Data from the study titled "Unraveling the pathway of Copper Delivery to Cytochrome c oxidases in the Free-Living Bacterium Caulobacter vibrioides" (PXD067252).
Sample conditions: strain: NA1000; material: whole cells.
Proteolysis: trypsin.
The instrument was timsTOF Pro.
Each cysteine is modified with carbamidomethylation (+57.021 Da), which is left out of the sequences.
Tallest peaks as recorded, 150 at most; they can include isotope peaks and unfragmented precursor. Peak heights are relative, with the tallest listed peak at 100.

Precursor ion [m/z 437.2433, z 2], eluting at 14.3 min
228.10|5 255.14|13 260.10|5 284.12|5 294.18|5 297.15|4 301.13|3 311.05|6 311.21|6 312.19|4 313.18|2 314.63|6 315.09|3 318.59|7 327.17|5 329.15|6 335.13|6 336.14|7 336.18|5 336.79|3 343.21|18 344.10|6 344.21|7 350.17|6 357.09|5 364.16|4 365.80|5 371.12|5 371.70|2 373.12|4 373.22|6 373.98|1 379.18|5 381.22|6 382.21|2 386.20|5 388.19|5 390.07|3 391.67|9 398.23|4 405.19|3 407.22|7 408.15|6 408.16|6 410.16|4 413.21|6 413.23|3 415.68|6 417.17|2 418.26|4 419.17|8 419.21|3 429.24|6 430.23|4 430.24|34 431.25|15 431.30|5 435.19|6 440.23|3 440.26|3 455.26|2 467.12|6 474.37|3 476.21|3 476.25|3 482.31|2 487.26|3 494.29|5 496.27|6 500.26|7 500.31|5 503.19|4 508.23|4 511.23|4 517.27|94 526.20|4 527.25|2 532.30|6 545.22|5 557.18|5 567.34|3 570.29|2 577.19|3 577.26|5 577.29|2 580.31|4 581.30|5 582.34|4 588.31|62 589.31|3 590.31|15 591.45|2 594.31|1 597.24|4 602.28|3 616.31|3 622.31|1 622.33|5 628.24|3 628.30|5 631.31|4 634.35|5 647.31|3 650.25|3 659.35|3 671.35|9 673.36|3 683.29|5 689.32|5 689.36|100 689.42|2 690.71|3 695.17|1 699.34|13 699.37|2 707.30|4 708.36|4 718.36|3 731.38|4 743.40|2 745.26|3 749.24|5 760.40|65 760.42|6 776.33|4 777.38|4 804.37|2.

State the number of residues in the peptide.
The peptide has 9 residues.

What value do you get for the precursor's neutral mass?
The calculation (m/z − 1.00728) × 2 returns 872.472 Da.

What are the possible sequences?
LATASSAPR
Match confidence: almost certain, 99%

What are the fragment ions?
336.18 (y7-H2O 2+), 343.21 (y3), 344.21 (y3 iso1), 371.70 (y8-H2O 2+), 430.24 (y4), 431.25 (y4 iso1), 517.27 (y5), 588.31 (y6), 589.31 (y6 iso1), 671.35 (y7-H2O), 689.36 (y7), 699.37 (b8), 760.40 (y8)

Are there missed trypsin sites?
None present.